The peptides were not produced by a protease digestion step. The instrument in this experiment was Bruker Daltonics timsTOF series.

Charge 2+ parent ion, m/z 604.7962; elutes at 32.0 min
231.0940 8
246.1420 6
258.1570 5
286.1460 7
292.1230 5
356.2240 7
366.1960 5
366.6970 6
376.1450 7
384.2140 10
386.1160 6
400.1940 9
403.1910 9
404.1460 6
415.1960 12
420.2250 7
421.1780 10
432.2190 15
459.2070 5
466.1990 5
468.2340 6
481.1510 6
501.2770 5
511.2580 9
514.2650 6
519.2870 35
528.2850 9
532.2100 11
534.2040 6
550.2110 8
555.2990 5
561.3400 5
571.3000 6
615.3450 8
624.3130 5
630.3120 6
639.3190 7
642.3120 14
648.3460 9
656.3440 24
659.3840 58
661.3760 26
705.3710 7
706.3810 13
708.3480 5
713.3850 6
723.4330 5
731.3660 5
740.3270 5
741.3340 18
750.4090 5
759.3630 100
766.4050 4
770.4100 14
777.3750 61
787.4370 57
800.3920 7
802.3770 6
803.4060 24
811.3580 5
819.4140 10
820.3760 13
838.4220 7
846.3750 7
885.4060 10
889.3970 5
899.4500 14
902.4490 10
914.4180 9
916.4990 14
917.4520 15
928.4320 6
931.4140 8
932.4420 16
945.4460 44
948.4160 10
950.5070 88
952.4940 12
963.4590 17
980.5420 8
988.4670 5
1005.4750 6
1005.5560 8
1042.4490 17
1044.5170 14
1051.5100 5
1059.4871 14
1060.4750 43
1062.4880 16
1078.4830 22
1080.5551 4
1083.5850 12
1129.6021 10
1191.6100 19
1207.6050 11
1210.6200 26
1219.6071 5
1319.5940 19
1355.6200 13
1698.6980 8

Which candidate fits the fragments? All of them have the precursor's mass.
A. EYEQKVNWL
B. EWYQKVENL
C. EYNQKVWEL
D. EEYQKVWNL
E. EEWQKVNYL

Answer D: EEYQKVWNL. b and y ions with a match: 6 for A, 2 for B, 1 for C, 8 for D and 3 for E.

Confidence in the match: near certain, 99%
Fragment ions:
a2: 231.0940
y2: 246.1420
YQ internal: 292.1230
QKV internal: 356.2240
VWN internal: 400.1940
b3-H2O: 404.1460
y3-NH3: 415.1960
YQK internal: 420.2250
y3: 432.2190
y4-NH3: 514.2650
YQKV internal: 519.2870
KVWN internal: 528.2850
b4-H2O: 532.2100
b4: 550.2110
y5: 659.3840
b6-H2O: 759.3630
y6-NH3: 770.4100
b6: 777.3750
y6: 787.4370
b7-H2O: 945.4460
y7: 950.5070
b7: 963.4590
b8-H2O: 1059.4871
b8-NH3: 1060.4750